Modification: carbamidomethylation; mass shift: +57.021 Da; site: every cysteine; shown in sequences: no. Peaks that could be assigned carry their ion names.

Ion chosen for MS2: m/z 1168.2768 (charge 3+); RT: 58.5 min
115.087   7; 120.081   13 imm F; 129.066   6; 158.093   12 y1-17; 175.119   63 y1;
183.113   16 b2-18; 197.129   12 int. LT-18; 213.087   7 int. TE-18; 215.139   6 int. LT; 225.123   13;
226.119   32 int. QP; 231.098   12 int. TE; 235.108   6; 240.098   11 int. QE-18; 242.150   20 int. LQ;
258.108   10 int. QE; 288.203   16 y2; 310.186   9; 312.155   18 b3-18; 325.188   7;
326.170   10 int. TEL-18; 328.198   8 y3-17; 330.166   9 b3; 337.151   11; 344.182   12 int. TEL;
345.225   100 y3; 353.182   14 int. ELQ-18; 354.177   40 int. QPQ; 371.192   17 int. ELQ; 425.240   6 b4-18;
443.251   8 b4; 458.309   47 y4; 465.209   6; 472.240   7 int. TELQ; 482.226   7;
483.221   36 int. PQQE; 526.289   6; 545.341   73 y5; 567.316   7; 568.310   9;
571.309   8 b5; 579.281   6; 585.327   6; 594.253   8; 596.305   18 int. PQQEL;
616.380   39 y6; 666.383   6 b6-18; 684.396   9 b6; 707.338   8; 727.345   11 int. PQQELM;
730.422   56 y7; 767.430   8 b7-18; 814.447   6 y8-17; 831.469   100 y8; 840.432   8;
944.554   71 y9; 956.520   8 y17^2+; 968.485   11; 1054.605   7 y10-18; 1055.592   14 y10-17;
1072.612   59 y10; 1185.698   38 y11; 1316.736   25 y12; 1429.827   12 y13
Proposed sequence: VTELQLTSSELDFQPQQELMLQITNASLGLR
P(correct): 0.99
Runners-up: n/a
Elemental formula: C152H252N40O52S
Theoretical neutral mass: 3501.8025 Da
Error: +1.7 ppm
Share of listed intensity explained: 89%
Bonds covered: 18 of 30
Precursor neutral mass: 3501.809 Da
Residues the ladder does not order: V1-E3, T7-Q14, P15-E18

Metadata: Taxon: Homo sapiens. Proteins were proteolysed with trypsin. Fragmentation type: HCD.